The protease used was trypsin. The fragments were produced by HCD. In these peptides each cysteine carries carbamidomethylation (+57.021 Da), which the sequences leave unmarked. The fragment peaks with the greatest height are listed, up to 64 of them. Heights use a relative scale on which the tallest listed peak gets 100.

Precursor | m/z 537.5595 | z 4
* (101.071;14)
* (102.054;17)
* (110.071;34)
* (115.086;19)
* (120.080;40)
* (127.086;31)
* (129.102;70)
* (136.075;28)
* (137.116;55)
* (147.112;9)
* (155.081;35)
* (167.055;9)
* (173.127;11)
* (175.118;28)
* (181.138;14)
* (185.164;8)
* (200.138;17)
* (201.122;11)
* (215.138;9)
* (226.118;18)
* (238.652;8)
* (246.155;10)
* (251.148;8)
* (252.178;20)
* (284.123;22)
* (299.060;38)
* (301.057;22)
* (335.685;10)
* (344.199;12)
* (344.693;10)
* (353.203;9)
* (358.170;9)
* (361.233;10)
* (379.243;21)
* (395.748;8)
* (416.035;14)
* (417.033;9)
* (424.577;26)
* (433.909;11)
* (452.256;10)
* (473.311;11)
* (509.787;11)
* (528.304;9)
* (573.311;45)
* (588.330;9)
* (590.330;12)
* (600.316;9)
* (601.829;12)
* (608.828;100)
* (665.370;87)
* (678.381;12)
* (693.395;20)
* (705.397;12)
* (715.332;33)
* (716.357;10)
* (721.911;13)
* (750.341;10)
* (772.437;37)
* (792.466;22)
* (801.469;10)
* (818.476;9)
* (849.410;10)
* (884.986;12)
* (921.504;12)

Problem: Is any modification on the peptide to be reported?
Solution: No, there is none to report.

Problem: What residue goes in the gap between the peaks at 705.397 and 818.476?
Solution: The match is leucine or isoleucine (L/I): gap 113.079, residue mass 113.084.

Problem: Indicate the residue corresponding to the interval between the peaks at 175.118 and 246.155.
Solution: Spacing 71.037 -> alanine (A), residue mass 71.037.

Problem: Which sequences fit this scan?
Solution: KIHPQTIIAGWREATKAAR
How sure: 99%

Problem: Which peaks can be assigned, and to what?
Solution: [(101.071, "imm Q"), (102.054, "imm E"), (110.071, "imm H"), (127.086, "b3+++"), (175.118, "y1+"), (200.138, "int(KA)"), (215.138, "int(TI)"), (226.118, "int(PQ)"), (238.652, "b4++"), (246.155, "y2+"), (251.148, "int(IH)"), (344.199, "b6-H2O++"), (344.693, "b6-NH3++"), (353.203, "b6++"), (361.233, "b3-H2O+"), (379.243, "b3+"), (573.311, "y10++"), (590.330, "y16+++"), (600.316, "y11-NH3++"), (608.828, "y11++"), (665.370, "y12++"), (705.397, "b6+"), (721.911, "y13++"), (772.437, "y14++"), (818.476, "b7+"), (884.986, "y16++")]

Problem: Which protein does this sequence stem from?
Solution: T-complex protein 1 subunit beta (CCT2, P78371), residues 120 to 138.

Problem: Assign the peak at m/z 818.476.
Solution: The ion b7+ accounts for m/z 818.476: the first 7 residues (KIHPQTI), charge 1+.